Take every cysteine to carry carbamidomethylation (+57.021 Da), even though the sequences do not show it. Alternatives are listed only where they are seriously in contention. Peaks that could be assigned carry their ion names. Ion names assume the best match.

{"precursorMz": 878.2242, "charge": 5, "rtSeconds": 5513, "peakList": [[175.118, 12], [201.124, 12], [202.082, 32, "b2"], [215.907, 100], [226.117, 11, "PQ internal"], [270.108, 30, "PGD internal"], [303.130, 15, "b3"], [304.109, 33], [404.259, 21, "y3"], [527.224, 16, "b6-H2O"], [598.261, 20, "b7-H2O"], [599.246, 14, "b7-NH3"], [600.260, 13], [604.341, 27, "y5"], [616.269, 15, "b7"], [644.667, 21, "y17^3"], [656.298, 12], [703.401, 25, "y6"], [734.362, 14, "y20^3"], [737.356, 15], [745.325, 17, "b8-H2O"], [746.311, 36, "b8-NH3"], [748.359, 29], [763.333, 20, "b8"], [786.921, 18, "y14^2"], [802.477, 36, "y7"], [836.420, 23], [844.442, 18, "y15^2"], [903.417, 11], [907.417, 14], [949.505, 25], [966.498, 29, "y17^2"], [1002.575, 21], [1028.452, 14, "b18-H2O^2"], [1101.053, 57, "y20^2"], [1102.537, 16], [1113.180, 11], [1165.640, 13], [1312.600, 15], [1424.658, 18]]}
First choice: SNTGGQAFPQCVFDHWQILPGDPFDNTSRPSQVVAETRK
Match confidence: 90%
PTMs: only the fixed ones
Elemental formula: C192H288N56O61S
Theoretical neutral mass: 4386.0876 Da
Share of listed intensity explained: 56%
Cleavages seen: 12 of 38
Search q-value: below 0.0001
Species: Bos taurus
Precursor neutral mass: 4386.085 Da
Residues the ladder does not order: S1-N2, G4-A7, P9-L19, P20-D22, P23-F24, N26-Q32, A35-E36, T37-K39

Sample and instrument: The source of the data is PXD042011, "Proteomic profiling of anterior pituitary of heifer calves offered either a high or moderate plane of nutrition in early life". Sample origin: Bos taurus. Proteins were cut into peptides with trypsin. These are HCD spectra acquired on Q Exactive HF.